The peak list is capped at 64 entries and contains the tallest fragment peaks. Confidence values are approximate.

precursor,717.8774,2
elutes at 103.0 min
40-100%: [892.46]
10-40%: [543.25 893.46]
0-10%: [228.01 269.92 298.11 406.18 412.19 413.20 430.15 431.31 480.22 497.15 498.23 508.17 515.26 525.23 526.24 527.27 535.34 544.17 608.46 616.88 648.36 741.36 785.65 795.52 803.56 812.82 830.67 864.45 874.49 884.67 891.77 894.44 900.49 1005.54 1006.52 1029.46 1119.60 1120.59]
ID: DSLNIPFLETSAK
Reliability: almost certain
Modified residues: none
Elemental formula: C64H103N15O22
Theoretical neutral mass: 1433.7402 Da
Backbone bonds with an ion: 7 of 12
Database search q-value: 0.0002
Source protein: GTP-binding protein ypt1 (ypt1, P11620)
Residues: 141-153
Taxon: Schizosaccharomyces pombe
Precursor neutral mass: 1433.740 Da
Order taken from the database: D1-S2, P6-F7, T10-K13
Matched peaks:
m/z 298.11: b3-H2O
m/z 406.18: y4
m/z 412.19: b4-H2O
m/z 430.15: b4
m/z 431.31: b4 13C
m/z 515.26: a5
m/z 525.23: b5-H2O
m/z 526.24: b5-NH3
m/z 527.27: b5-NH3 13C
m/z 535.34: y5
m/z 543.25: b5
m/z 544.17: b5 13C
m/z 616.88: y11²⁺
m/z 648.36: y6
m/z 892.46: y8
m/z 893.46: y8 13C
m/z 900.49: b8
m/z 1005.54: y9
m/z 1006.52: y9 13C
m/z 1029.46: b9
m/z 1119.60: y10
m/z 1120.59: y10 13C

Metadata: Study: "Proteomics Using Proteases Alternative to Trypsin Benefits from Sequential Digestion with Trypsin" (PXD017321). Source organism: Schizosaccharomyces pombe OY26. Conditions of this sample: strain: oy26; material: whole cell lysate; extract: in-gel digest with AspN. Cleaved with Asp-N. The mass spectrometer used was LTQ Orbitrap Elite, with CID as the fragmentation method. Expect fragment mass errors of up to 0.5 m/z.